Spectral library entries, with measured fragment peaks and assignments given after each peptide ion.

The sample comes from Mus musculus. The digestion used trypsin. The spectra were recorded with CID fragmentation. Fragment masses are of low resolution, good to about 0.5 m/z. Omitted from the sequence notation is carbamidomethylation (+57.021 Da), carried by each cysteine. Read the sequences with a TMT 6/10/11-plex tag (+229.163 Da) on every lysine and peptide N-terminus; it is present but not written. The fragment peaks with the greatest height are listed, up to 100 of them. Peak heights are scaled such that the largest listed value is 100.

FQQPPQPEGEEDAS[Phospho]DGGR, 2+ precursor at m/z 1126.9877
- 377.2	6 b1+
- 505.2	15 b2+
- 522.2	8
- 544.1	34 y6-H3PO4+
- 545.1	16 y6-H3PO4+ isotope
- 605.3	9 a3+
- 606.3	6
- 633.1	40 b3+
- 634.2	34
- 659.2	6 y7-H3PO4+
- 672.9	6
- 762.8	5
- 888.5	7
- 889.3	6
- 909.0	5
- 922.7	7
- 929.9	7
- 937.1	5
- 955.4	33 b6+
- 956.4	13 b6+ isotope
- 957.1	7
- 971.3	11
- 974.2	13 y10-H3PO4+
- 975.1	12
- 979.2	7
- 980.4	22
- 993.0	5
- 994.6	6
- 995.2	10
- 999.3	8
- 1003.4	8
- 1004.4	9
- 1011.4	24
- 1012.1	8
- 1020.0	32
- 1020.8	46
- 1025.1	6
- 1029.6	100
- 1043.9	12
- 1046.6	9
- 1050.7	8
- 1051.5	8
- 1052.7	8
- 1054.6	7
- 1056.3	11
- 1060.5	57
- 1062.2	14
- 1063.3	8
- 1064.3	5
- 1069.6	38
- 1083.1	8
- 1087.0	10
- 1087.6	9
- 1088.6	12
- 1094.5	98
- 1096.8	6
- 1098.8	8
- 1099.9	10
- 1102.3	5
- 1103.2	8 y11-H3PO4+
- 1105.0	9
- 1106.0	5
- 1107.9	6
- 1109.4	28
- 1110.6	10
- 1111.6	8
- 1113.3	6
- 1115.5	6
- 1181.4	11 b8+
- 1182.5	13
- 1183.4	6
- 1200.2	16 y12-H3PO4+
- 1201.3	25 y11+
- 1273.3	10
- 1278.8	9
- 1299.3	7
- 1354.8	18
- 1362.3	5
- 1367.4	5 b10+
- 1368.5	8
- 1380.8	5
- 1381.7	8
- 1426.5	10 y13+
- 1497.6	9
- 1505.5	8 y14-H2O+
- 1508.2	6
- 1522.6	24 y15-H3PO4+
- 1523.5	57 y14+
- 1524.7	24 y14+ isotope
- 1611.7	16 b12+
- 1612.7	47
- 1613.7	13
- 1620.5	6 y15+
- 1621.5	20
- 1634.4	8
- 1683.6	7
- 1752.6	7
- 1867.6	37
- 1868.7	17
- 1965.4	9
Reliability: 99%